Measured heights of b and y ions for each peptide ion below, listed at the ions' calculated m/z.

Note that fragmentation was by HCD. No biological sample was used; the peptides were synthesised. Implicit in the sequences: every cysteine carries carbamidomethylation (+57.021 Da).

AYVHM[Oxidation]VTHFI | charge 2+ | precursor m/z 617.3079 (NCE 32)
```
> 132.102[8] y1
> 235.108[100] b2
> 279.170[45] y2
> 416.229[21] y3
> 450.723[42] y7(2+)
> 471.235[26] b4
> 478.226[39] b8(2+)
> 500.258[25] y8(2+)
> 517.277[10] y4
> 616.345[16] y5
> 717.339[10] b6
> 763.381[23] y6
> 818.387[31] b7
> 900.440[37] y7
> 955.445[13] b8
> 999.508[61] y8
```

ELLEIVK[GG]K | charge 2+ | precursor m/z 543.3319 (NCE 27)
```
> 147.113[11] y1
> 243.134[87] b2
> 356.218[18] b3
> 365.727[2] y5(2+)
> 389.251[36] y2
> 422.269[28] y6(2+)
> 478.811[3] y7(2+)
> 485.261[13] b4
> 488.319[69] y3
> 598.345[5] b5
> 601.403[85] y4
> 697.413[6] b6
> 730.446[100] y5
> 843.530[92] y6
> 939.551[3] b7
> 956.614[1] y7
```

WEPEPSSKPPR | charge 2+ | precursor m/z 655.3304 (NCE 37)
```
> 175.119[10] y1
> 272.172[3] y2
> 316.129[13] b2
> 336.195[7] y6(2+)
> 369.224[34] y3
> 384.722[68] y7(2+)
> 449.243[2] y8(2+)
> 497.319[5] y4
> 497.769[11] y9(2+)
> 562.291[1] y10(2+)
> 584.352[11] y5
> 671.383[13] y6
> 726.309[2] b6
> 768.436[100] y7
> 897.479[8] y8
> 994.532[72] y9
> 1123.574[3] y10
> 1135.542[2] b10
```

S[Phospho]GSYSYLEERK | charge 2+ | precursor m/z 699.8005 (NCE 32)
```
> 147.113[7] y1
> 225.027[5] b2
> 303.214[9] y2
> 312.059[17] b3
> 419.227[3] y6(2+)
> 432.257[21] y3
> 462.743[11] y7(2+)
> 544.275[28] y8(2+)
> 561.299[39] y4
> 587.791[6] y9(2+)
> 616.301[7] y10(2+)
> 674.383[51] y5
> 837.446[55] y6
> 924.479[100] y7
> 1087.542[45] y8
```

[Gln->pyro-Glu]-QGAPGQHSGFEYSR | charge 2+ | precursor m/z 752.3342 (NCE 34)
```
> 175.119[19] y1
> 240.098[2] b3
> 262.151[12] y2
> 337.151[12] b4
> 394.172[13] b5
> 425.214[27] y3
> 491.723[29] y8(2+)
> 522.231[3] b6
> 540.231[1] b11(2+)
> 554.257[13] y4
> 555.752[2] y9(2+)
> 584.263[10] y10(2+)
> 632.789[80] y11(2+)
> 659.290[17] b7
> 668.307[6] y12(2+)
> 701.325[10] y5
> 746.322[8] b8
> 758.347[53] y6
> 803.343[4] b9
> 845.379[100] y7
> 950.411[4] b10
> 982.438[66] y8
> 1079.454[7] b11
> 1110.496[7] y9
> 1167.518[18] y10
> 1242.517[1] b12
> 1264.571[3] y11
```

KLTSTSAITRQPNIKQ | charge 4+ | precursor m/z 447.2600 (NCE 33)
```
> 147.076[57] y1
> 242.186[20] b2
> 275.171[39] y2
> 300.179[9] y5(2+)
> 343.234[9] b3
> 366.552[4] y9(3+)
> 388.255[6] y3
> 430.266[11] b4
> 442.259[11] y7(2+)
> 492.783[100] y8(2+)
> 502.298[4] y4
> 530.311[4] b10(2+)
> 531.314[13] b5
> 549.325[56] y9(2+)
> 584.844[24] y10(2+)
> 594.341[2] b11(2+)
> 599.351[6] y5
> 618.346[17] b6
> 628.359[13] y11(2+)
> 689.383[22] b7
> 727.410[2] y6
> 984.559[2] y8
```